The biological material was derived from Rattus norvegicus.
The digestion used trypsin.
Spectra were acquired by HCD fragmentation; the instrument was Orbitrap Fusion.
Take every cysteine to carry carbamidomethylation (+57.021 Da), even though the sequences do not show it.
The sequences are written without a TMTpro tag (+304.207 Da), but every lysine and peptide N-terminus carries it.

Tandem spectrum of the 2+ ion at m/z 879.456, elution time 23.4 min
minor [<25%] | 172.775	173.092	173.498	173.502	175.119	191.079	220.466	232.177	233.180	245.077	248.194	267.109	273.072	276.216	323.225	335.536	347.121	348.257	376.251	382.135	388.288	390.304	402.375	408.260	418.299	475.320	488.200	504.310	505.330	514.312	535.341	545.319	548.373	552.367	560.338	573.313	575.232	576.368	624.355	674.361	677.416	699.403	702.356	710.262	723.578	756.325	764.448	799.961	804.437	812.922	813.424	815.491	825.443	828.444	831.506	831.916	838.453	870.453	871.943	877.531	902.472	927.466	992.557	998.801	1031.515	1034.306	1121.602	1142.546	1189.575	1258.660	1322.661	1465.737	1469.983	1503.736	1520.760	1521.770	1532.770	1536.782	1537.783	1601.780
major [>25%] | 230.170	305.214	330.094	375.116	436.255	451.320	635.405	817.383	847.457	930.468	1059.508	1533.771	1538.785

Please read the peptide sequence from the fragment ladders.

Precursor neutral mass is 1756.897 Da (m/z 879.456, charge state 2+).

y ladder, starting at 19.018 for water plus a proton, read from the C-terminus:
y1 451.320: +432.302 = K(+304.21)
y2 552.367: +101.047 = T
y3 699.403: +147.036 = M(+15.99)
y4 828.444: +129.041 = E
y 1322.661: +494.217 = residues left unassigned
The gap from the last y ion to the whole peptide (MH+) is 435.24, which corresponds to M with the terminal +304.21

Here is the b series, read from the N-terminus and starting from a proton (1.007):
b1 436.255: +435.248 = M with the terminal +304.21
b2 573.313: +137.058 = H
b3 702.356: +129.043 = E
b4 817.383: +115.027 = D
b5 930.468: +113.085 = L/I
b6 1059.508: +129.040 = E
MH+ minus water minus the last b ion: 680.39 = residues left unassigned

Peptide: MHEDIEM[+15.9949]TK | calculated mass: 1756.898 Da. Note that the steps do not separate L from I.

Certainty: 99%
Peaks accounted for: [(305.214, "cleaved tag"), (382.135, "int(HED)"), (408.260, "a(1)"), (436.255, "b(1)"), (451.320, "y(1)"), (535.341, "y(2)-NH3"), (545.319, "a(2)"), (552.367, "y(2)"), (573.313, "b(2)"), (635.405, "y(3)-CH4SO"), (674.361, "a(3)"), (699.403, "y(3)"), (702.356, "b(3)"), (764.448, "y(4)-CH4SO"), (817.383, "b(4)"), (828.444, "y(4)"), (847.457, "p-CH4SO^2"), (870.453, "p-H2O^2"), (877.531, "y(5)-CH4SO"), (902.472, "a(5)"), (930.468, "b(5)"), (992.557, "y(6)-CH4SO"), (1031.515, "a(6)"), (1059.508, "b(6)"), (1121.602, "y(7)-CH4SO"), (1142.546, "b(7)-CH4SO"), (1258.660, "y(8)-CH4SO"), (1322.661, "y(8)")]